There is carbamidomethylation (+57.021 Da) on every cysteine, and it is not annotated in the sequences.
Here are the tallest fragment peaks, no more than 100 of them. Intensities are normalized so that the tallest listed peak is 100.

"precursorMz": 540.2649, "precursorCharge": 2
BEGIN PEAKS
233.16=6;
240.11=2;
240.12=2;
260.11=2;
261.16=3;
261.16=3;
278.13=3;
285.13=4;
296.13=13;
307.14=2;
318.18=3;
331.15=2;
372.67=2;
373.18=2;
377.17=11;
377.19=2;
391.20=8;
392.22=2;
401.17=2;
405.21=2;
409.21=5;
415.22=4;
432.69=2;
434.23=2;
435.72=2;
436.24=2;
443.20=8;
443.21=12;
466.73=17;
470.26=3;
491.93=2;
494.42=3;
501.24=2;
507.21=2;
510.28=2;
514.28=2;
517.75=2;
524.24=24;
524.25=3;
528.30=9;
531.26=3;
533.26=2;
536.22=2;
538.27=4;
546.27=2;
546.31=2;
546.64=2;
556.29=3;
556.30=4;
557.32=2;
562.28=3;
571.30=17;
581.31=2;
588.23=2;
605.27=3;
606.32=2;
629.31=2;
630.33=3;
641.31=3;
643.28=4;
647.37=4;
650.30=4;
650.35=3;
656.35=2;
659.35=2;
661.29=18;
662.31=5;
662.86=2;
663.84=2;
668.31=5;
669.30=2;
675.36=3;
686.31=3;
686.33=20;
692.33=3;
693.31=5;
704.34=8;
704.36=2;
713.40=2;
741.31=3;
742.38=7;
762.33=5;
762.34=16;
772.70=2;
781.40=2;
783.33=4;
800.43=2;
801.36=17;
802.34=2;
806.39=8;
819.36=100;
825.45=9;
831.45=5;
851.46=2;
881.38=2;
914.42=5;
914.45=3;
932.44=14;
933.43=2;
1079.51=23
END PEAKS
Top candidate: FIGTHFKDD, very strong, 99%
PTMs: none; Calculated mass: 1078.5084 Da; Intensity explained: 58%; Bond coverage: 7 of 8; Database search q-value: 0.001; Protein: Chaperone protein DnaK (dnaK, A0A3M7LBM4); Measured neutral mass: 1078.515 Da; Residues whose order the peaks leave open: none
Fragment assignments:
  233.16 a2
  261.16 b2
  278.13 int. GTH-H2O
  285.13 int. HF
  296.13 int. GTH
  318.18 b3
  331.15 y5 2+
  372.67 y6-H2O 2+
  377.17 y3
  391.20 int. FKD
  443.21 int. GTHF
  466.73 y8 2+
  507.21 y4-NH3
  514.28 int. THFK
  524.24 y4
  528.30 a5
  531.26 prec-H2O 2+
  538.27 b5-H2O
  556.29 b5
  643.28 y5-H2O
  661.29 y5
  762.34 y6
  801.36 y7-H2O
  802.34 y7-NH3
  819.36 y7
  831.45 b7
  914.45 y8-H2O
  932.44 y8
  1079.51 prec

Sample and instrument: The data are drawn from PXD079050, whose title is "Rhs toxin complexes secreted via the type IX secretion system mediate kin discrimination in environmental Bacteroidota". The analysed material came from Chryseobacterium nematophagum. Conditions of this sample: material: culture supernatant (secreted proteins); genotype: wild type; time: overnight culture; extract: TCA precipitation. Protease for the digest: trypsin. Spectra were acquired on timsTOF HT.